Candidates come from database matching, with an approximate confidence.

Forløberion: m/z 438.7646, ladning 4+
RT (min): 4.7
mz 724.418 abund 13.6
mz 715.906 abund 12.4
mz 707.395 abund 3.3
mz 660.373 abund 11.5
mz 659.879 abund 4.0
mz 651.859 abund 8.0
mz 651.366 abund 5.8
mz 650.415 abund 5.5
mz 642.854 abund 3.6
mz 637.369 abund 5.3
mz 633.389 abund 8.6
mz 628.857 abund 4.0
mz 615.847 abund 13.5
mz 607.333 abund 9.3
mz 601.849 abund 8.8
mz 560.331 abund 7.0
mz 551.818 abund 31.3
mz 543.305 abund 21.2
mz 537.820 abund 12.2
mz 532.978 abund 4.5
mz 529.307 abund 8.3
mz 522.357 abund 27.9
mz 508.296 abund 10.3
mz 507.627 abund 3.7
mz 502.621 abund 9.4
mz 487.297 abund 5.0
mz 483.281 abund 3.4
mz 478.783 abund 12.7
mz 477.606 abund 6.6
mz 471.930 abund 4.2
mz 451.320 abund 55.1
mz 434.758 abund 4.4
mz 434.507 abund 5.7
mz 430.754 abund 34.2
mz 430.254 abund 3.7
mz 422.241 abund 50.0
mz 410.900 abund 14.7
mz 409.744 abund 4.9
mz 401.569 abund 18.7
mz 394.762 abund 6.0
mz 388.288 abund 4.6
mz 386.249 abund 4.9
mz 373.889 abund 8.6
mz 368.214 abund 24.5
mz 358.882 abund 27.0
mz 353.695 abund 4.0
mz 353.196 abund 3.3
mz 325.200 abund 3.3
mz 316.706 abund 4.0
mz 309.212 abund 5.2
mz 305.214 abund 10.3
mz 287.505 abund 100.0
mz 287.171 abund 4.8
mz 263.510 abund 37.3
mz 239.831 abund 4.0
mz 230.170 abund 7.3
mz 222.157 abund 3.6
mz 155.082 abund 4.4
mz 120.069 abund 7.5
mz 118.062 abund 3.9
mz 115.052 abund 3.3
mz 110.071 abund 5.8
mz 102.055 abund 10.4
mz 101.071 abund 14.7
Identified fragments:
451.320  y1 +K(+304.21)
522.357  y2 +A
650.415  y3 +Q
309.212  b2²⁺ +(+304.21)-RR
430.754  b4²⁺ +QD
287.505  b4³⁺
487.297  b5²⁺ +L
325.200  b5³⁺
551.818  b6²⁺ +E
368.214  b6³⁺
615.847  b7²⁺ +Q
410.900  b7³⁺
651.366  b8²⁺ +A
633.389  y3-NH3
422.241  b4-NH3²⁺
478.783  b5-NH3²⁺
543.305  b6-NH3²⁺
607.333  b7-NH3²⁺
642.854  b8-NH3²⁺
434.507  parent-NH3⁴⁺
101.071  Q immonium
102.055  E immonium
305.214  cleaved tag
434.758  parent-NH3⁴⁺ iso1
Sequence: (+304.21)-RRQDLEQAK(+304.21) (confidence 0.99)
Formula: C62[13C]14H132N20[15N]4O22
Monoisotopic mass: 1751.0299 Da
Error: -0.4 ppm
Matched intensity: 60%
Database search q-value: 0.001
Precursor neutral mass: 1751.029 Da

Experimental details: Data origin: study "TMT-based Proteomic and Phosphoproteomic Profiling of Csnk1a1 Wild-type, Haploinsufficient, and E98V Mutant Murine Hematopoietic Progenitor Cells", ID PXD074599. The biological material was derived from Mus musculus. The sample: material: hematopoietic progenitor cells; extract: total proteome; mixed genotypes: Csnk1a1 wild type, heterozygous floxed, haploinsufficient, E98V mutant; fraction: 28. Digestion was done with trypsin. Mass spectrometer: Orbitrap Exploris 480. Fragmentation method: HCD.